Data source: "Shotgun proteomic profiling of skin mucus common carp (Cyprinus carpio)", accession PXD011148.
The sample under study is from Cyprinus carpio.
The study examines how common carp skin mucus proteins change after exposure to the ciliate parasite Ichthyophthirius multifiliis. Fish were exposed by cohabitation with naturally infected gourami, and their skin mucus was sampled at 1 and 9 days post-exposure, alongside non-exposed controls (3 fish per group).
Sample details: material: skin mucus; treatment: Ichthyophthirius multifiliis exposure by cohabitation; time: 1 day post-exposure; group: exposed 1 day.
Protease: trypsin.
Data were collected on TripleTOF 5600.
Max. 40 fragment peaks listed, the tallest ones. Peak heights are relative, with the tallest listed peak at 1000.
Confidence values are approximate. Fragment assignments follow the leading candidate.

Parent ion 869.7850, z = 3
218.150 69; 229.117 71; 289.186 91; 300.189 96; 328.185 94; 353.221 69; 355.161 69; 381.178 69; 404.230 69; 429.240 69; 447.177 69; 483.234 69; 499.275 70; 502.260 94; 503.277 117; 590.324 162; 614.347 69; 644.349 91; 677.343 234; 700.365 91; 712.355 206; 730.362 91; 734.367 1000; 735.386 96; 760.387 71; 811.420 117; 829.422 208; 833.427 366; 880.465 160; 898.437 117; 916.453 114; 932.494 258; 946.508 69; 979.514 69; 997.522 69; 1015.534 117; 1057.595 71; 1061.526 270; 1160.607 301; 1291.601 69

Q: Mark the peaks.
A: 218.15 = y2 +AK | 289.19 = y3 +A | 503.28 = y5 +VD | 590.32 = y6 +S | 677.34 = y7 +S | 734.37 = y8 +G | 833.43 = y9 +V | 932.49 = y10 +V | 1160.61 = y12 +VE | 730.36 = b7 | 829.42 = b8 +V | 916.45 = b9 +S | 1015.53 = b10 +V | 712.36 = b7-H2O | 811.42 = b8-H2O | 898.44 = b9-H2O | 997.52 = b10-H2O | 229.12 = internal-VE | 300.19 = internal-TVV | 328.19 = internal-VEV

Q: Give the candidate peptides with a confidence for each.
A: ALSEETVVSVLSTMVEVVGSSVDAAK (confidence 99%)

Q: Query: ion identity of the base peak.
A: Identity of m/z 734.367: y8 - the last 8 residues (GSSVDAAK), charge 1+.

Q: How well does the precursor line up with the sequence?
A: The calculated m/z equals 869.7860; accordingly, the error equals -1.1 ppm.

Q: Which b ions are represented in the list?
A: b7, b8, b9 and b10.